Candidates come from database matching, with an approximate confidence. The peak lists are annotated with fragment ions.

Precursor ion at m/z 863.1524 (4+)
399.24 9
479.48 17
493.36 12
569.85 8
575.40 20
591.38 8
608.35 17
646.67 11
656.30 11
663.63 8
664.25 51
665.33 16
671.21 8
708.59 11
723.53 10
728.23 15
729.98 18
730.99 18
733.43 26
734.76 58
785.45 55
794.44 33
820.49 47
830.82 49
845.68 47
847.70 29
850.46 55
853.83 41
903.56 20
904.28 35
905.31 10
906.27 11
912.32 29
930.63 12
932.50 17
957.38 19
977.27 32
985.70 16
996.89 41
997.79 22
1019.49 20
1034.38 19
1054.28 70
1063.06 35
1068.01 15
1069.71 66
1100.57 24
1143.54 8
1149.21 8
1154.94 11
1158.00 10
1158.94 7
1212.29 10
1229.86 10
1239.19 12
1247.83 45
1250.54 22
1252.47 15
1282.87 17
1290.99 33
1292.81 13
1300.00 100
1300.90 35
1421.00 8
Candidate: unknown

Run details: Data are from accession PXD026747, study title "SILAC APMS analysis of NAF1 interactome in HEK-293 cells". Organism of origin: Homo sapiens. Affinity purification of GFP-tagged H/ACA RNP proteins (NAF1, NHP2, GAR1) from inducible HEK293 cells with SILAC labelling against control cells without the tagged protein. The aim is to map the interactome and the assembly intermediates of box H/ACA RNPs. Conditions of this sample: strain: Flp-In T-REx 293; material: cells; time: 3 h induction. Proteins were cut into peptides with trypsin. MS instrument: LTQ Orbitrap Elite. Fragments were measured at unit resolution, so match them within 0.5 m/z.